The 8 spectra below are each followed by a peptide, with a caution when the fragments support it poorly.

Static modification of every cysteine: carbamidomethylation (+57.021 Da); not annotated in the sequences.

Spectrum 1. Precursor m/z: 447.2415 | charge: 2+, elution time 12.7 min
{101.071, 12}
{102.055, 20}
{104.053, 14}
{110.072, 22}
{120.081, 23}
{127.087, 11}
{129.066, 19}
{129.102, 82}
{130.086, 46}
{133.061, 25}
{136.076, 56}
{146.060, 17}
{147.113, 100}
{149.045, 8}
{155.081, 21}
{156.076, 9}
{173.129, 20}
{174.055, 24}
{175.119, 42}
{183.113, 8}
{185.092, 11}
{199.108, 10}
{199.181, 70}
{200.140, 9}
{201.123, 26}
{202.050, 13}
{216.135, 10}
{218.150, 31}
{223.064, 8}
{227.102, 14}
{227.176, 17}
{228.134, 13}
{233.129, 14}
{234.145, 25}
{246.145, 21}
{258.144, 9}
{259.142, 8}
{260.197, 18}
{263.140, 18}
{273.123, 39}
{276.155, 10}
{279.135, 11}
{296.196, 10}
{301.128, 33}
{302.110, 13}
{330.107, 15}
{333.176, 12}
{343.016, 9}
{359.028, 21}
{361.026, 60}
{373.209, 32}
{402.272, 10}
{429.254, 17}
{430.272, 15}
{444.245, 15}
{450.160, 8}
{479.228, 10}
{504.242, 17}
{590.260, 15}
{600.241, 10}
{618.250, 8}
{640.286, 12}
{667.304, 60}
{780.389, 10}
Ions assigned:
- 147.113: y(1)
- 218.150: y(2)
- 333.176: y(3)
- 504.242: y(5)
- 667.304: y(6)
- 780.389: y(7)
- 227.176: b(2)
- 129.102: y(1)-H2O
- 130.086: y(1)-NH3
- 200.140: y(2)-H2O
- 201.123: y(2)-NH3
- 429.254: b(4)-H2O
- 199.181: a(2)
- 450.160: int YGND
- 136.076: immonium Y
Candidate sequences:
* LLYGNDAK: good
Molecular formula: C40H64N10O13 | Intensity explained: 40% | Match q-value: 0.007 | Neutral mass: 892.468 Da | Stretches of unproven order: G4-N5

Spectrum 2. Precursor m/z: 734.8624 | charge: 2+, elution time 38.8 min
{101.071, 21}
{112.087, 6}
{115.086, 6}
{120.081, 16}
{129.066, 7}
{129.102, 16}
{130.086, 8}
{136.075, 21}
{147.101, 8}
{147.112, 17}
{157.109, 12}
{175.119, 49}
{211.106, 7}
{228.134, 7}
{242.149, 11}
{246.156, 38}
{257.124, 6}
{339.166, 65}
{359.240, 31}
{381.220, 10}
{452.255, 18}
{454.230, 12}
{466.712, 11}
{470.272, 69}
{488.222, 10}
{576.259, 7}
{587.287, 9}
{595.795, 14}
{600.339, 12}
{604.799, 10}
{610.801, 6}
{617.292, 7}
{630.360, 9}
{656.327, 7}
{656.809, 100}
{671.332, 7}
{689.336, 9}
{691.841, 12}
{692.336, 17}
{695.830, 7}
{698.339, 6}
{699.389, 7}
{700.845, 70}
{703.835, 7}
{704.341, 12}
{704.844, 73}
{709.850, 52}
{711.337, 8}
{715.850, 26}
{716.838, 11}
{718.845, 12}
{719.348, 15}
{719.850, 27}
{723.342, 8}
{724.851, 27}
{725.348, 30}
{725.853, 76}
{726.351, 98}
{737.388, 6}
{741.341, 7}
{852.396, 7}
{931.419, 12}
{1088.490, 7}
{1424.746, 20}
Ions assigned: nothing assigned
Candidate sequences: no confident match
Neutral mass: 1467.710 Da

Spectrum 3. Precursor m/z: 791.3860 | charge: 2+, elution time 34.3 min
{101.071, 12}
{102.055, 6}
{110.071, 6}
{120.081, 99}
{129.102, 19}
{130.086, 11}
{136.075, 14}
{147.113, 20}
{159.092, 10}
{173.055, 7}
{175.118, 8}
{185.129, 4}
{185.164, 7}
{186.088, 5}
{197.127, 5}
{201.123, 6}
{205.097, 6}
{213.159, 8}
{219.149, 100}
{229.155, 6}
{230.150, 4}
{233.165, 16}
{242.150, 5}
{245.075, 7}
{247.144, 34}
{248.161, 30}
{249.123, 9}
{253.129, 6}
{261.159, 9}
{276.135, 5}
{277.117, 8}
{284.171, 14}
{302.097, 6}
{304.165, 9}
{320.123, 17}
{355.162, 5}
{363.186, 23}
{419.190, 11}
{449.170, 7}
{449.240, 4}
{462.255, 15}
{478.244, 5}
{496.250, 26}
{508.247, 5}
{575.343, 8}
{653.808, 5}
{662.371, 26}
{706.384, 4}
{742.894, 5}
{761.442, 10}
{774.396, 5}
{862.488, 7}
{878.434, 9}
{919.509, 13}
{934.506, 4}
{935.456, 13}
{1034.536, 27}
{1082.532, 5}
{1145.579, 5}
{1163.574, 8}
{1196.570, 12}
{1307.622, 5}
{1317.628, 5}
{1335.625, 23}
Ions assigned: nothing assigned
Candidate sequences: unknown
Neutral mass: 1580.757 Da

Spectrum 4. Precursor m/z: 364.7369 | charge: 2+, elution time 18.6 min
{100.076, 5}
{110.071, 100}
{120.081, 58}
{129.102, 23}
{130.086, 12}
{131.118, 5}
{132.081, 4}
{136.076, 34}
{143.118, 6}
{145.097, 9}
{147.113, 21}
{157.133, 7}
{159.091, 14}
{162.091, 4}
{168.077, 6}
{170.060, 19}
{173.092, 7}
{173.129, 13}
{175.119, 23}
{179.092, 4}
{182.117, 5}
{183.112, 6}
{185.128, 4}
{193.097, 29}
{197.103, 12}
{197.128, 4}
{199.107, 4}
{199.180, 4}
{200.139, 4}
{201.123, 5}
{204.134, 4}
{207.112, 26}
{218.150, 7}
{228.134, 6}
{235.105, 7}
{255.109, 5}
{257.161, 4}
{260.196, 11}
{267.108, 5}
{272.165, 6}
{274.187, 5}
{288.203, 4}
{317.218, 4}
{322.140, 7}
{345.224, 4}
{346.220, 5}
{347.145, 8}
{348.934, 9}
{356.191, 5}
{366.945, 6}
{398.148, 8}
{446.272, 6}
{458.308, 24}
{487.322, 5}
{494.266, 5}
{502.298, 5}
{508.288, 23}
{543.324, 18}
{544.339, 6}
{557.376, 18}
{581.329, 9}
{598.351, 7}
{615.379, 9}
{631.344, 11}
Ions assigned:
- 147.113: y(1)
- 204.134: y(2)
- 317.218: y(3)
- 544.339: y(5)
- 185.128: b(2)
- 129.102: y(1)-H2O
- 130.086: y(1)-NH3
- 157.133: a(2)
Candidate sequences:
* ALNLIGK: speculative
* IALLGGGK: speculative
* LAVQIGK: speculative
Another sequence also explains some of the peaks.
Neutral mass: 727.459 Da

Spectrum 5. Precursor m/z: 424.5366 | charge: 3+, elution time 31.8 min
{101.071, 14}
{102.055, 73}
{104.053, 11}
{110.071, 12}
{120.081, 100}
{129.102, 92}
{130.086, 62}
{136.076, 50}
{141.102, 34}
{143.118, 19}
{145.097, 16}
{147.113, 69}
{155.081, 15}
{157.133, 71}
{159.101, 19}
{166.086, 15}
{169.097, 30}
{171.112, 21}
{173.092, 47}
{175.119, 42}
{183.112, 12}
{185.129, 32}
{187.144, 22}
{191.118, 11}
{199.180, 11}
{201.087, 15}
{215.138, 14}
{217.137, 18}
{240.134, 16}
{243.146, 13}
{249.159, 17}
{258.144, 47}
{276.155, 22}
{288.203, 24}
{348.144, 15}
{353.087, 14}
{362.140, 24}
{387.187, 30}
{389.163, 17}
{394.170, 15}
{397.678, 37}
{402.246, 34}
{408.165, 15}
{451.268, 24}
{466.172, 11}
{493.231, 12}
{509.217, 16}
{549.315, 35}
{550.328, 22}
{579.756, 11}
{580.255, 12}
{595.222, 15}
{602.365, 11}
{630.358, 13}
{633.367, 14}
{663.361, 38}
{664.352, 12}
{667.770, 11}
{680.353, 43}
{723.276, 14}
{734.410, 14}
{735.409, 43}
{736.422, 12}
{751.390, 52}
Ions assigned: nothing assigned
Candidate sequences: unassigned
Neutral mass: 1270.588 Da

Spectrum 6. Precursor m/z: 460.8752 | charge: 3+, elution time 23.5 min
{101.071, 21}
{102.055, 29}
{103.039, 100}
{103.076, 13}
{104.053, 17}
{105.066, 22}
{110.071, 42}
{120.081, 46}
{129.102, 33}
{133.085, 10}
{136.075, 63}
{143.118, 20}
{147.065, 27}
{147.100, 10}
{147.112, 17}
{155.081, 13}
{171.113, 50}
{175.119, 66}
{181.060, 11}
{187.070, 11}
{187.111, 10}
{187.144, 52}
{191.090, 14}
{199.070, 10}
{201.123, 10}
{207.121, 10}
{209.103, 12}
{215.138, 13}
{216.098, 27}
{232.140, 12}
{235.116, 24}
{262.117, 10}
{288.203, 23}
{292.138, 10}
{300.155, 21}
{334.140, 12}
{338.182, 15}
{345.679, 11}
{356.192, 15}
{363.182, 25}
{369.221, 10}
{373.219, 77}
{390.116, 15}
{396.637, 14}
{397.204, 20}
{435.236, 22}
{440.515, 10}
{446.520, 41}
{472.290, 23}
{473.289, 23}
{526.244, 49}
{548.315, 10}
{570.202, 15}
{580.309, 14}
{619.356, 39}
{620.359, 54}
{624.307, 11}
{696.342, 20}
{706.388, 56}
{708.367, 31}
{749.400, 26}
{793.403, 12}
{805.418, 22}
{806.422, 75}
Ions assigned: nothing assigned
Candidate sequences: unknown
Neutral mass: 1379.604 Da

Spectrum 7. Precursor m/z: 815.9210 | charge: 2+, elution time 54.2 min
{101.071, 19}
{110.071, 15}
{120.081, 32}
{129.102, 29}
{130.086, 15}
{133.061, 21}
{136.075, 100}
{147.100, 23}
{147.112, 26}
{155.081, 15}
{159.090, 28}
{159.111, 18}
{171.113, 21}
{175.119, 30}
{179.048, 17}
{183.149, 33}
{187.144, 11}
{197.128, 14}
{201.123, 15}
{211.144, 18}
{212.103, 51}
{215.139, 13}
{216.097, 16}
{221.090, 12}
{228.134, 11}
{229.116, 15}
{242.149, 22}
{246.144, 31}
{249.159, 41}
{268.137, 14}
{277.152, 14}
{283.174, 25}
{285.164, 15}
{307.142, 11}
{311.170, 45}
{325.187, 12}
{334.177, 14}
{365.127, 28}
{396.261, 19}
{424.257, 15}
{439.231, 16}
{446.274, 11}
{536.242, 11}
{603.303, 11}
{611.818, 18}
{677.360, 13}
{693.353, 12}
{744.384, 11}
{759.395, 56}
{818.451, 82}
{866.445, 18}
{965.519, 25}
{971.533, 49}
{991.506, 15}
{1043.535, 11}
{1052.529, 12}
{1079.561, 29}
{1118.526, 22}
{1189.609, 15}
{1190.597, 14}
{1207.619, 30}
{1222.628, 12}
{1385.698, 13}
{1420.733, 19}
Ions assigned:
- 175.119: y(1)
- 971.533: y(8)
- 1189.609: y(10)
- 171.113: b(2)
- 242.149: b(3)
- 965.519: b(10)-H2O
Candidate sequences:
* VAAAESMPLLLECAR: tentative
Neutral mass: 1629.827 Da

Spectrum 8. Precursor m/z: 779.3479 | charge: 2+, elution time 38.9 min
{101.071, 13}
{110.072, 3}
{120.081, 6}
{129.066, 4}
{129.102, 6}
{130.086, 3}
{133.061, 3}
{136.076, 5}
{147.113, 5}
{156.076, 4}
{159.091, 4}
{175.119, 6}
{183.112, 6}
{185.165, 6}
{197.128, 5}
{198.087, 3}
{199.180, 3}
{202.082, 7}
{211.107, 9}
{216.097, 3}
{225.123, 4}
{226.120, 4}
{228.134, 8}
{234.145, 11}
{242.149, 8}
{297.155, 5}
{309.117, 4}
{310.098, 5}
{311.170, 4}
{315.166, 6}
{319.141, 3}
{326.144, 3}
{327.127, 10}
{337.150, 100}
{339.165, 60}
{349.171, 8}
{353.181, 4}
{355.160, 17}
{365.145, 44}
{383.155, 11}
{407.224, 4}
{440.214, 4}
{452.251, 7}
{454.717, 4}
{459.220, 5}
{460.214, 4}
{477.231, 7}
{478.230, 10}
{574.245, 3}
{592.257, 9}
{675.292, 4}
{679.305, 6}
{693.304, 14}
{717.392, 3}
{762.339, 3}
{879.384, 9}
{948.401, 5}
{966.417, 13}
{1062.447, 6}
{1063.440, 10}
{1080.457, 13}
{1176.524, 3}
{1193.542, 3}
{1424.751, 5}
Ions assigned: nothing assigned
Candidate sequences: none found
Neutral mass: 1556.681 Da

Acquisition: The biological source of the sample is Homo sapiens. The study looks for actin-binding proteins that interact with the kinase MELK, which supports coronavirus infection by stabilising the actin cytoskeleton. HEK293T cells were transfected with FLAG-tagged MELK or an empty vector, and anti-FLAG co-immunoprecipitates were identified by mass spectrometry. Recorded for this sample: strain: HEK293T; material: cell lysate; extract: anti-FLAG immunoprecipitate, 3×FLAG peptide eluate; time: 48 h after transfection. Digestion was done with trypsin. Instrument: Q Exactive HF (fragmentation by HCD).